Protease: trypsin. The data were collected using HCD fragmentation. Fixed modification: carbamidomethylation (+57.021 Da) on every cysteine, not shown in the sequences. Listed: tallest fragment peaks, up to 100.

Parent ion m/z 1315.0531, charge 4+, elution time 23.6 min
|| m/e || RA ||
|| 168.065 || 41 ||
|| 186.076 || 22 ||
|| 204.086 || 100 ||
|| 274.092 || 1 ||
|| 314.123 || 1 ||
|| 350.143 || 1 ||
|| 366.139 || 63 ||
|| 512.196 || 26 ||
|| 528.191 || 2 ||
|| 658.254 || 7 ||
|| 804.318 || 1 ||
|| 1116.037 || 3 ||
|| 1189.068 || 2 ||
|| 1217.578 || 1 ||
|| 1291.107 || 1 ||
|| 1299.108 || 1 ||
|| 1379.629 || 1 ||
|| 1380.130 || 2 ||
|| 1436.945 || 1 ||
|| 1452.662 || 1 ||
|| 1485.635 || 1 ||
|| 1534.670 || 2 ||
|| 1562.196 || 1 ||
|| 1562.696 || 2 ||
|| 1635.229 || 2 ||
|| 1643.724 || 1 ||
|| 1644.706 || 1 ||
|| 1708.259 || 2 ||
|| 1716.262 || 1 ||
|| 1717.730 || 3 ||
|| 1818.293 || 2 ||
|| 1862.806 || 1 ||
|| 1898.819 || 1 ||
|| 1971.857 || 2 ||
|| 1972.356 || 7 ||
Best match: not identified